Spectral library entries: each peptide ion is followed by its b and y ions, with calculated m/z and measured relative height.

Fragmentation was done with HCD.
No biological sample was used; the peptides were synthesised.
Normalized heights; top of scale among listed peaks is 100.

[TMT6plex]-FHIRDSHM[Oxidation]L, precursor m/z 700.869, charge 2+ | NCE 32
```
mz[279.137] = 25 = y2
mz[377.239] = 58 = b1
mz[392.245] = 7 = b4++
mz[416.196] = 9 = y3
mz[449.758] = 57 = b5++
mz[493.274] = 10 = b6++
mz[503.228] = 31 = y4
mz[514.298] = 25 = b2
mz[561.804] = 100 = b7++
mz[635.322] = 73 = b8++
mz[774.356] = 9 = y6
mz[783.483] = 9 = b4
mz[887.440] = 11 = y7
mz[898.510] = 59 = b5
mz[1024.499] = 30 = y8
mz[1122.601] = 12 = b7
```

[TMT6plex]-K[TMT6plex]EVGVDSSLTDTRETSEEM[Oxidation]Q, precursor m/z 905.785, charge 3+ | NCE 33
```
mz[147.076] = 22 = y1
mz[294.112] = 16 = y2
mz[294.218] = 2 = b1++
mz[358.739] = 18 = b2++
mz[408.273] = 15 = b3++
mz[423.154] = 2 = y3
mz[436.784] = 12 = b4++
mz[486.318] = 15 = b5++
mz[543.832] = 100 = b6++
mz[587.348] = 17 = b7++
mz[587.428] = 2 = b1
mz[630.864] = 29 = b8++
mz[639.229] = 1 = y5
mz[687.406] = 20 = b9++
mz[737.930] = 10 = b10++
mz[795.443] = 63 = b11++
mz[815.539] = 2 = b3
mz[845.967] = 3 = b12++
mz[924.017] = 4 = b13++
mz[971.629] = 2 = b5
mz[988.539] = 3 = b14++
mz[1039.062] = 6 = b15++
mz[1082.578] = 4 = b16++
mz[1086.656] = 7 = b6
mz[1126.468] = 15 = y9
mz[1147.100] = 13 = b17++
mz[1173.688] = 2 = b7
mz[1211.621] = 26 = b18++
mz[1241.495] = 3 = y10
mz[1260.720] = 2 = b8
mz[1285.139] = 5 = b19++
mz[1342.543] = 6 = y11
mz[1455.627] = 1 = y12
mz[1589.879] = 2 = b11
mz[1629.691] = 2 = y14
```

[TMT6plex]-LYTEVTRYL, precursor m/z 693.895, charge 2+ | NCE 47
```
mz[132.102] = 6 = y1
mz[295.165] = 23 = y2
mz[343.254] = 100 = b1
mz[451.266] = 11 = y3
mz[506.318] = 55 = b2
mz[546.816] = 3 = b7++
mz[552.314] = 10 = y4
mz[607.365] = 48 = b3
mz[651.382] = 14 = y5
mz[736.408] = 79 = b4
mz[780.425] = 4 = y6
mz[835.476] = 14 = b5
mz[881.473] = 7 = y7
mz[936.524] = 7 = b6
mz[1044.536] = 7 = y8
```

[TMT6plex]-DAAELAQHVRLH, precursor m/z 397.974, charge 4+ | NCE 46
```
mz[156.077] = 37 = y1
mz[262.669] = 8 = y4++
mz[269.161] = 6 = y2
mz[331.198] = 9 = y5++
mz[345.197] = 100 = b1
mz[416.234] = 79 = b2
mz[425.262] = 11 = y3
mz[430.746] = 2 = y7++
mz[487.271] = 31 = b3
mz[524.330] = 27 = y4
mz[533.280] = 1 = b8++
mz[616.314] = 10 = b4
mz[661.389] = 14 = y5
mz[789.448] = 3 = y6
mz[860.485] = 2 = y7
```

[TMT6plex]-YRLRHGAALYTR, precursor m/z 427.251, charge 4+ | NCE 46
```
mz[175.119] = 100 = y1
mz[275.171] = 19 = b2++
mz[276.167] = 43 = y2
mz[319.198] = 4 = b5+++
mz[331.713] = 2 = b3++
mz[338.205] = 11 = b6+++
mz[361.884] = 8 = b7+++
mz[385.563] = 4 = b8+++
mz[393.234] = 14 = b1
mz[409.764] = 10 = b4++
mz[439.230] = 70 = y3
mz[478.293] = 5 = b5++
mz[506.804] = 17 = b6++
mz[511.295] = 4 = b11+++
mz[542.322] = 20 = b7++
mz[549.335] = 6 = b2
mz[552.314] = 25 = y4
mz[577.841] = 6 = b8++
mz[579.331] = 3 = y10++
mz[623.351] = 12 = y5
mz[662.419] = 13 = b3
mz[694.388] = 5 = y6
mz[751.410] = 11 = y7
mz[818.520] = 2 = b4
mz[888.469] = 3 = y8
```

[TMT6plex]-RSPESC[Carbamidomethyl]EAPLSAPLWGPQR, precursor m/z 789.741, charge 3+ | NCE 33
```
mz[175.119] = 10 = y1
mz[350.203] = 5 = b4++
mz[400.230] = 5 = y3
mz[427.238] = 19 = y7++
mz[457.252] = 24 = y4
mz[473.734] = 10 = b6++
mz[538.256] = 86 = b7++
mz[573.774] = 100 = b8++
mz[611.341] = 19 = y11++
mz[622.301] = 33 = b9++
mz[643.331] = 19 = y5
mz[678.843] = 33 = b10++
mz[722.359] = 33 = b11++
mz[756.415] = 10 = y6
mz[757.877] = 38 = b12++
mz[853.468] = 76 = y7
mz[862.946] = 10 = b14++
mz[924.505] = 14 = y8
mz[1011.537] = 38 = y9
mz[1075.504] = 14 = b7
mz[1124.621] = 10 = y10
mz[1146.541] = 24 = b8
mz[1221.674] = 33 = y11
```

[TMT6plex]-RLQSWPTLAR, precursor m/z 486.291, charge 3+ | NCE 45
```
mz[175.119] = 100 = y1
mz[193.639] = 26 = b1++
mz[246.156] = 14 = y2
mz[250.181] = 4 = b2++
mz[279.174] = 5 = y5++
mz[314.211] = 10 = b3++
mz[357.727] = 20 = b4++
mz[359.240] = 17 = y3
mz[386.271] = 13 = b1
mz[450.766] = 29 = b5++
mz[460.288] = 41 = y4
mz[499.293] = 6 = b6++
mz[499.355] = 30 = b2
mz[549.817] = 7 = b7++
mz[557.341] = 82 = y5
mz[627.414] = 7 = b3
mz[714.446] = 14 = b4
mz[743.420] = 10 = y6
mz[830.452] = 9 = y7
mz[900.525] = 9 = b5
mz[958.510] = 4 = y8
mz[1098.626] = 2 = b7
```

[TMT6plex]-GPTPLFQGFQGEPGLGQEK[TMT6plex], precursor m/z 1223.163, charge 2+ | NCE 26
```
mz[287.192] = 8 = b1
mz[376.276] = 24 = y1
mz[384.244] = 1 = b2
mz[485.292] = 31 = b3
mz[505.318] = 11 = y2
mz[633.377] = 6 = y3
mz[690.398] = 23 = y4
mz[695.429] = 19 = b5
mz[803.482] = 5 = y5
mz[842.497] = 19 = b6
mz[860.504] = 4 = y6
mz[957.557] = 100 = y7
mz[970.556] = 23 = b7
mz[981.020] = 5 = y16++
mz[1027.577] = 8 = b8
mz[1080.070] = 5 = y18++
mz[1086.599] = 5 = y8
mz[1143.621] = 22 = y9
mz[1174.646] = 13 = b9
mz[1271.679] = 9 = y10
mz[1302.704] = 15 = b10
mz[1359.726] = 7 = b11
mz[1418.748] = 6 = y11
mz[1475.769] = 19 = y12
mz[1488.768] = 48 = b12
mz[1585.821] = 2 = b13
mz[1603.828] = 8 = y13
mz[1642.843] = 2 = b14
mz[1750.896] = 6 = y14
mz[1755.927] = 5 = b15
mz[1812.948] = 1 = b16
mz[1941.007] = 2 = b17
mz[1961.033] = 8 = y16
```

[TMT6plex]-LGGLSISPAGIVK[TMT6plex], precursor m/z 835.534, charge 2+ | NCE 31
```
mz[343.254] = 52 = b1
mz[376.276] = 100 = y1
mz[400.276] = 18 = b2
mz[407.273] = 2 = y6++
mz[450.789] = 2 = y7++
mz[457.297] = 22 = b3
mz[475.344] = 50 = y2
mz[570.381] = 49 = b4
mz[588.428] = 9 = y3
mz[645.450] = 24 = y4
mz[657.413] = 54 = b5
mz[664.411] = 1 = y12++
mz[716.487] = 7 = y5
mz[770.497] = 60 = b6
mz[813.540] = 98 = y6
mz[857.529] = 71 = b7
mz[900.572] = 74 = y7
mz[1013.656] = 16 = y8
mz[1025.619] = 9 = b9
mz[1082.641] = 13 = b10
mz[1100.688] = 27 = y9
mz[1195.725] = 18 = b11
mz[1213.772] = 5 = y10
mz[1270.793] = 6 = y11
mz[1294.793] = 21 = b12
mz[1327.815] = 23 = y12
```

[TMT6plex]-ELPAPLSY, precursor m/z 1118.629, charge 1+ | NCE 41
```
mz[182.081] = 2 = y1
mz[269.113] = 5 = y2
mz[359.213] = 100 = b1
mz[472.297] = 32 = b2
mz[479.250] = 3 = y4
mz[569.350] = 13 = b3
mz[640.387] = 6 = b4
```